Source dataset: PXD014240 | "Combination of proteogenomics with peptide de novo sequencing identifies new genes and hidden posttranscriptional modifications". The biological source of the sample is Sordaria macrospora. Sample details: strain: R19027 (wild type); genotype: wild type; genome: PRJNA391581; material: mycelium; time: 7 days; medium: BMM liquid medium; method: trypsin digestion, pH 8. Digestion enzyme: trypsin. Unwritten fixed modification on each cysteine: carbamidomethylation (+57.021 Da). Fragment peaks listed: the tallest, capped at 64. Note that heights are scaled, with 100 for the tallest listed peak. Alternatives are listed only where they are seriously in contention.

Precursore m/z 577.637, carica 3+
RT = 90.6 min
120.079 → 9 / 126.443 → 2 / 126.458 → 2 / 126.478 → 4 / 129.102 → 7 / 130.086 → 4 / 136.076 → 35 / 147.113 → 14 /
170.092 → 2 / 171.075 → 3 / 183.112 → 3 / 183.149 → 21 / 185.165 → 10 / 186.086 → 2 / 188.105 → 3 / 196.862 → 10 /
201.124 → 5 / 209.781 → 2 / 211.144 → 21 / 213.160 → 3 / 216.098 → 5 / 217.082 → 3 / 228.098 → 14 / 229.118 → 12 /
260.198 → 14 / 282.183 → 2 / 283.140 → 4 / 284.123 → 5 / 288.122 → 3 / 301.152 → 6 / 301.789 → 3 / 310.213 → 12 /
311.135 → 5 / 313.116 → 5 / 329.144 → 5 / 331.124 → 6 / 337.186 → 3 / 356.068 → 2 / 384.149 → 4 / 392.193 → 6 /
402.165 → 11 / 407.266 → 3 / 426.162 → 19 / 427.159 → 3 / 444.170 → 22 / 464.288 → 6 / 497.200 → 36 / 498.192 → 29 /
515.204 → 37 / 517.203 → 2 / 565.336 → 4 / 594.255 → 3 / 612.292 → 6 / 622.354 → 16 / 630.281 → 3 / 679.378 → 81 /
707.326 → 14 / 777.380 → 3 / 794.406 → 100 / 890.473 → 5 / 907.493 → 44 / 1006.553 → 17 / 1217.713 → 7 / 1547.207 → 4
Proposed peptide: [Acetyl]-ANTDAPIVLDGGTGFLK [almost certain, 99%]
Calculated monoisotopic mass: 1729.8887 Da
Protein match: Actin-related protein 2 (SMACR_06923, A0A8S8ZVW7)
Order not shown by the fragments: A1-N2, P6-I7
Peak identities:
ion	m/z
y(8)	794.406
y(7)	679.378
y(9)	907.493
b(5)	515.204
b(5)-H2O	497.200
b(5)-NH3	498.192
b(4)	444.170
internal-PI-CO	183.149
internal-PI	211.144
b(4)-H2O	426.162
y(10)	1006.553
y(6)	622.354
b(2)	228.098
y(2)	260.198
y(1)	147.113
b(7)-H2O	707.326
internal-PIV	310.213
internal-LD	229.118
internal-NTDA	402.165
internal-IV-CO	185.165
imm F	120.079
y(1)-H2O	129.102
y(4)	464.288
internal-NTD	331.124
a(3)	301.152
internal-NTD-H2O	313.116
b(3)	329.144
y(9)-NH3	890.473
b(3)-H2O	311.135
internal-NT	216.098
internal-LD-CO	201.124
internal-DAP	284.123
y(1)-NH3	130.086
y(5)	565.336
y(8)-NH3	777.380
internal-TD	217.082
internal-NT-CO	188.105
internal-TDA	288.122
b(6)-H2O	594.255
internal-IV	213.160
y(3)	407.266
internal-API	282.183